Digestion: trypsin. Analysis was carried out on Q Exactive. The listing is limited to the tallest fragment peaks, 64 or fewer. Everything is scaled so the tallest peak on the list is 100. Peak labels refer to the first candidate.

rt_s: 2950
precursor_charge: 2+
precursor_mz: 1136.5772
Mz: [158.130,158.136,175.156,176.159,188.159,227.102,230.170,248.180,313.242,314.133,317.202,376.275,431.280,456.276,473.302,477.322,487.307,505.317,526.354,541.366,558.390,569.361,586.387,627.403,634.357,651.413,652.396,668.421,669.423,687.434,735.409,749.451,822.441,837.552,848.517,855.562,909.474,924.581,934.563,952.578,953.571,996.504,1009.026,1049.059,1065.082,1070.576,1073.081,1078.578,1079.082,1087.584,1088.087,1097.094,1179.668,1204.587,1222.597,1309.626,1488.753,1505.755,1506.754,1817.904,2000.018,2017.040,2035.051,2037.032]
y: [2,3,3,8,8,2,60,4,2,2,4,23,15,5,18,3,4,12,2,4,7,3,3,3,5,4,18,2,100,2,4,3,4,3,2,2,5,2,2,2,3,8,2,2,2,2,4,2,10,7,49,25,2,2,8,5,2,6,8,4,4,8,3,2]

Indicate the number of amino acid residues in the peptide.
The peptide has 16 residues.

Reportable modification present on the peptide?
Yes. Reportable: a TMT 6/10/11-plex tag on the N-terminus, phosphorylation on T4 and a TMT 6/10/11-plex tag on K16.

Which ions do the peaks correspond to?
376.275 = y1 +K(tmt), 505.317 = y2 +E, 634.357 = y3 +E, 735.409 = y4 +T, 822.441 = y5 +S, 909.474 = y6 +S, 996.504 = y7 +S, 1222.597 = y9 +PE, 1309.626 = y10 +S, 1505.755 = y12 +PV, 317.202 = b1 +(tmt)-S, 473.302 = b2 +R, 586.387 = b3 +L, 487.307 = y2-H2O, 1204.587 = y9-H2O, 456.276 = b2-NH3, 569.361 = b3-NH3, 669.423 = b4-H3PO4, 952.578 = b7-H3PO4, 558.390 = a3, 1087.584 = precursor-H3PO4²⁺, 227.102 = PE internal, 314.133 = SPE internal, 230.170 = cleaved tag, 1506.754 = y12 iso1

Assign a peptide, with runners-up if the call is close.
  (tmt)-SRLT(ph)PVSPESSSTEEK(tmt) 95%

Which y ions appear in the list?
y1, y2, y3, y4, y5, y6, y7, y9, y10 and y12.

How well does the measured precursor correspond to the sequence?
The theoretical value, m/z 1136.5773, yields a relative error of -0.1 ppm.